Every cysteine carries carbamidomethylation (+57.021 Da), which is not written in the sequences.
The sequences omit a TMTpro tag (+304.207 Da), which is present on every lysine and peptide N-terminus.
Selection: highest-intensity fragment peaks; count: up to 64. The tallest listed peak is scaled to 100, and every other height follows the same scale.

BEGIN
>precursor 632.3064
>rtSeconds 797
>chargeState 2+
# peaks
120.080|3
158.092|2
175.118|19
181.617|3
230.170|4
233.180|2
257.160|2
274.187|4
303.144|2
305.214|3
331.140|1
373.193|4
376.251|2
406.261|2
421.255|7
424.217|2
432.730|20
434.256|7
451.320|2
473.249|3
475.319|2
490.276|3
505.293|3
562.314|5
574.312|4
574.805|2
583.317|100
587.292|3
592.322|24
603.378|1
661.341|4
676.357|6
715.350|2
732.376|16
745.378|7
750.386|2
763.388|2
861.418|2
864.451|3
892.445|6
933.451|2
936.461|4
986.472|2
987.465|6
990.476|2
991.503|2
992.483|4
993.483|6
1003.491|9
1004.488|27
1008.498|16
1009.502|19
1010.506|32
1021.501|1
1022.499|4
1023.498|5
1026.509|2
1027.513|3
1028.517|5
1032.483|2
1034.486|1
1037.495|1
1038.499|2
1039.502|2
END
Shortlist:
1) EAGNS(ph)FVR | 99%
Elemental formula: C45[13C]7H84N13[15N]2O19P | Error: +0.1 ppm | Share of listed intensity explained: 44% | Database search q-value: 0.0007 | Source protein: 1-phosphatidylinositol 4,5-bisphosphate phosphodiesterase delta-3 (PLCD3, Q8N3E9) | Species: Homo sapiens | Precursor neutral mass: 1262.598 Da | Stretches of unproven order: none
Marked peaks: 120.080 imm(F) | 158.092 y1-17 | 175.118 y1 | 257.160 y2-17 | 274.187 y2 | 305.214 tag ion | 406.261 a1 | 421.255 y3 | 434.256 b1 | 490.276 y4-98 | 505.293 b2 | 562.314 b3 | 583.317 p-98^2 | 661.341 y6-98 | 676.357 b4 | 732.376 y7-98 | 745.378 b5-98 | 892.445 b6-98

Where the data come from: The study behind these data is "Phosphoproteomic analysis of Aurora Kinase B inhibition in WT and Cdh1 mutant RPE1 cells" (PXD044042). The sample derives from Homo sapiens. Sample conditions: strain: RPE1; material: cells; tmt mix: wild type and Cdh1 mutant, barasertib and untreated. Enzyme used for proteolysis: trypsin. Acquisition: HCD on Orbitrap Eclipse.